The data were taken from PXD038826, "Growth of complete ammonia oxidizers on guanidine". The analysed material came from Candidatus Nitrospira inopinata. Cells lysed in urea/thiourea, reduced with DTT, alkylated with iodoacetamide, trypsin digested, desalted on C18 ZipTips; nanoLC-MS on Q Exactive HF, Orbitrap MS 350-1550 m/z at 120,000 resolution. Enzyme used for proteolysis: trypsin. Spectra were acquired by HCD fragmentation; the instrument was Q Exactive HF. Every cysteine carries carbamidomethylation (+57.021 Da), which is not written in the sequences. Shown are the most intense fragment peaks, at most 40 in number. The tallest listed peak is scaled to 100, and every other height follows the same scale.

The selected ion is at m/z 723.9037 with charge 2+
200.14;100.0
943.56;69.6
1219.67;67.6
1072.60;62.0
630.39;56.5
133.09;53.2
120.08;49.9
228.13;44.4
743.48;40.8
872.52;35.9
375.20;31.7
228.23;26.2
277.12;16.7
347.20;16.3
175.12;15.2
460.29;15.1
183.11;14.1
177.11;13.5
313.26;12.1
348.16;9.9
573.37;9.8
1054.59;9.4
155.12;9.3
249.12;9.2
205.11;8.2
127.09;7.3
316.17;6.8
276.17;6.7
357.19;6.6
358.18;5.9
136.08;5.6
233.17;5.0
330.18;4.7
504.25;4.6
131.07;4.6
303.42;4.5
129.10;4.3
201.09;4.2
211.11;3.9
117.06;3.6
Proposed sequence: NLFEAELGLIATR, probability 99%
Elemental formula: C65H107N17O20; Calculated mass: 1445.7878 Da; Precursor mass error: +3.5 ppm; Share of listed intensity explained: 80%; Bond coverage: 11 of 12; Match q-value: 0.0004; From protein: Outer membrane protein OprM (oprM, A0A0S4KS28); Organism: Candidatus Nitrospira
Assigned peaks: 200.14 (a2+) | 943.56 (y9+) | 1219.67 (y11+) | 1072.60 (y10+) | 630.39 (y6+) | 120.08 (F immonium) | 228.13 (b2+) | 743.48 (y7+) | 872.52 (y8+) | 375.20 (b3+) | 277.12 (internal FE) | 347.20 (y3+) | 175.12 (y1+) | 460.29 (y4+) | 348.16 (internal FEA) | 573.37 (y5+) | 1054.59 (y10-H2O+) | 249.12 (internal FE-CO) | 276.17 (y2+) | 357.19 (b3-H2O+) | 358.18 (b3-NH3+) | 330.18 (y3-NH3+) | 504.25 (b4+) | 201.09 (internal EA) | 211.11 (b2-NH3+)